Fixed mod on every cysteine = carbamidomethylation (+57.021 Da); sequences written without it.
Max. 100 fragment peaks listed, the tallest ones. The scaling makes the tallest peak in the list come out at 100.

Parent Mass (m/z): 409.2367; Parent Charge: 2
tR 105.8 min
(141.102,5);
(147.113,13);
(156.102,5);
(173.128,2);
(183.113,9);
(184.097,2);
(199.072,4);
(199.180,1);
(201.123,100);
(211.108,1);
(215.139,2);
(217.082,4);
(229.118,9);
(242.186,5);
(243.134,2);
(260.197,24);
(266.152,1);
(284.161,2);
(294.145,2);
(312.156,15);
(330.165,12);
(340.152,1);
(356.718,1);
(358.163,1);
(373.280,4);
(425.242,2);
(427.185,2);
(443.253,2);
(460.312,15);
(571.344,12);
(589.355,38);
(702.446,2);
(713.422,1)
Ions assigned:
mz,ion
147.113,y1
260.197,y2
373.280,y3
460.312,y4
589.355,y5
702.446,y6
229.118,b2
358.163,b3
242.186,y2-18
571.344,y5-18
211.108,b2-18
340.152,b3-18
427.185,b4-18
201.123,a2
330.165,a3
199.072,int. ES-18
215.139,int. LE-28
217.082,int. ES
243.134,int. LE
443.253,int. LESI
Assignment: DLESILK - highly likely
PTMs: none; Formula: C36H64N8O13; Theoretical neutral mass: 816.4593 Da; Error: -0.5 ppm; Residues the ladder does not order: none

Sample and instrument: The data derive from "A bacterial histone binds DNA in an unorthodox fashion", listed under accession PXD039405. Whole cell extracts or sucrose-gradient fractions digested with LysC/trypsin (iST PreOmics kit); nano-LC C18 with DMSO/formic acid gradients; data-dependent positive mode on Q Exactive (HCD) or LTQ Orbitrap Velos (CID); MaxQuant label-free quantification. The sample: organism: Bdellovibrio bacteriovorus; material: cells; extract: whole cell extract; method: Q Exactive, HCD, 120 min gradient. The sample was digested using trypsin. Ion dissociation was performed by HCD.